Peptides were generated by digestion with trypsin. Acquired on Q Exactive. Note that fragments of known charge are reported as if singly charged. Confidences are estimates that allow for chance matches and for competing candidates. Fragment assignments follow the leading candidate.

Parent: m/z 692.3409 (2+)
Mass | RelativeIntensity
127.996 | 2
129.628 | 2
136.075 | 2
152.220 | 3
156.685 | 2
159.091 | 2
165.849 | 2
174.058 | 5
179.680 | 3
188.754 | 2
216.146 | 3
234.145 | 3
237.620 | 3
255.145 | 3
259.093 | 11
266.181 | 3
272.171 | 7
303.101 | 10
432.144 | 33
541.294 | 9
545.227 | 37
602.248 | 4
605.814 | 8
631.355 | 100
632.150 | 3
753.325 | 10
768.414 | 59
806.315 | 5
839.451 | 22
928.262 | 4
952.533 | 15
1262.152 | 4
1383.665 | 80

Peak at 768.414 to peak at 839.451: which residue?
They sit 71.037 apart, and that matches alanine (A) (residue mass 71.037).

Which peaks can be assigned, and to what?
m/z 272.171: y2
m/z 631.355: y5
m/z 768.414: y6
m/z 839.451: y7
m/z 952.533: y8
m/z 541.294: y9++
m/z 605.814: y10++
m/z 174.058: b1
m/z 303.101: b2
m/z 432.144: b3
m/z 545.227: b4
m/z 753.325: b6
m/z 255.145: y2-NH3
m/z 1383.665: prec
m/z 259.093: int(EE)
m/z 136.075: immonium Y

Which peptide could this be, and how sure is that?
(ac)-MEELAHPYVPR
Estimated confidence: 0.99